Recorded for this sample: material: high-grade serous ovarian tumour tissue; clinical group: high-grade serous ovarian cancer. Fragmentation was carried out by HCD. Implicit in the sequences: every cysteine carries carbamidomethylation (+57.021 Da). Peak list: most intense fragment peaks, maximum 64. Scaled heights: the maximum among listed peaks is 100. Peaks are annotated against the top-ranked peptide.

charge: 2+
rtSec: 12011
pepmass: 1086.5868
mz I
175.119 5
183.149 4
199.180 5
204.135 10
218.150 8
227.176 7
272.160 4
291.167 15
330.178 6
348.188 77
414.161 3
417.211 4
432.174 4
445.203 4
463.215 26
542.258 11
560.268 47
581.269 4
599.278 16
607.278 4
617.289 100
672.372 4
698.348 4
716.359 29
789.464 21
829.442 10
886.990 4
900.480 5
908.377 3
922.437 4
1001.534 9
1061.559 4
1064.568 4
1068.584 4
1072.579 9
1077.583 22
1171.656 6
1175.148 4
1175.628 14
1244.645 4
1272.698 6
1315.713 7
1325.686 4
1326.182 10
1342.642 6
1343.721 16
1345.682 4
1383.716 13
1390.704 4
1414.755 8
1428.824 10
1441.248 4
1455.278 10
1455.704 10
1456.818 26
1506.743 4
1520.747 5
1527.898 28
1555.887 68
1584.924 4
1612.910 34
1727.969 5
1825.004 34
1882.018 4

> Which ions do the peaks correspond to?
{"204.135": "y2 +GK", "291.167": "y3 +S", "348.188": "y4 +G", "463.215": "y5 +N[Deamidated]", "560.268": "y6 +P", "617.289": "y7 +G", "716.359": "y8 +V", "829.442": "y9 +L", "900.480": "y10 +A", "1001.534": "y11 +T", "1383.716": "y15", "272.160": "b3 +GLT", "789.464": "b7", "1072.579": "b10 +PGE", "1171.656": "b11 +V", "1272.698": "b12 +T", "672.372": "b13++ +A", "1456.818": "b14 +L", "1555.887": "b15 +V", "1612.910": "b16 +G", "1825.004": "b18 +PN[Deamidated]", "1882.018": "b19 +G", "330.178": "y4-H2O", "445.203": "y5-H2O", "542.258": "y6-H2O", "599.278": "y7-H2O", "698.348": "y8-H2O", "1428.824": "a14", "1527.898": "a15", "1584.924": "a16", "1077.583": "p-H2O++", "414.161": "internal PN[Deamidated]GSG"}

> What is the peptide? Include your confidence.
GLTFTLRPGEVTALVGPN[Deamidated]GSGK
Estimated confidence: almost certain

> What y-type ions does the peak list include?
y2, y3, y4, y5, y6, y7, y8, y9, y10, y11 and y15.

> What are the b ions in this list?
b3, b7, b10, b11, b12, b13, b14, b15, b16, b18 and b19.